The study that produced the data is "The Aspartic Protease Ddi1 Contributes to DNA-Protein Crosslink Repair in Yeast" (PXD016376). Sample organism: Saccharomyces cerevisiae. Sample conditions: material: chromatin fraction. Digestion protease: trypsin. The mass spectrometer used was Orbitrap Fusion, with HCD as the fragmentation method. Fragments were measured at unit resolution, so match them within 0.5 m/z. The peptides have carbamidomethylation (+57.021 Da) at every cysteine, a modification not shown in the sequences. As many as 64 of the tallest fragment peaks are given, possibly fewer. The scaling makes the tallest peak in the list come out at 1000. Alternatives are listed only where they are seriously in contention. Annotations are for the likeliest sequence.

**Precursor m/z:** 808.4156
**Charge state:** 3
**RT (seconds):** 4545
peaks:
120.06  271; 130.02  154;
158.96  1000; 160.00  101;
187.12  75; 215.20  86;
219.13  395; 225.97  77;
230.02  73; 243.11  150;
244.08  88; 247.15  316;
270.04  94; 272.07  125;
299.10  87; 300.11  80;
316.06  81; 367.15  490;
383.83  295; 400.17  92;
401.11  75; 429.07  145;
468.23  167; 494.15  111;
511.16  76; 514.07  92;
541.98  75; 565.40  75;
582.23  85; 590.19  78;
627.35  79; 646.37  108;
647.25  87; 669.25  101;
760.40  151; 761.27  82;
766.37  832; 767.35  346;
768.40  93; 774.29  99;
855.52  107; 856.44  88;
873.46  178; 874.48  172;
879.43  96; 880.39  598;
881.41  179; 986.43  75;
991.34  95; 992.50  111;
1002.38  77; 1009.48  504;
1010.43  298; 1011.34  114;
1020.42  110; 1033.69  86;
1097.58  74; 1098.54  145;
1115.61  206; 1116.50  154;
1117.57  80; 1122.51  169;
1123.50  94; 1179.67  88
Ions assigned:
  158.96 imm W
  766.37 y7
  880.39 y8
  1009.48 y9
  367.15 y3
  219.13 a2
  767.35 y7 iso1
  247.15 b2
  1010.43 y9 iso1
  383.83 y7^2
  120.06 imm F
  1115.61 b10
  881.41 y8 iso1
  873.46 b8
  1122.51 y10
  468.23 y4
  1116.50 b10 iso1
  760.40 b7
  1098.54 b10-17
  646.37 b6
  855.52 b8-18
  669.25 y6
  270.04 y2
  1123.50 y10 iso1
  582.23 y5
  761.27 b7 iso1
  565.40 y5-17
  986.43 b9
  1097.58 b10-18
Leading candidate: VFTQGLNILEWLENPSNTPDK(+8.01) (confidence 0.99)
Theoretical neutral mass: 2422.2260 Da
Mass error: -0.4 ppm
Share of listed intensity explained: 69%
Cleavages seen: 15 of 20
Taxon: Saccharomyces cerevisiae
Precursor neutral mass: 2422.225 Da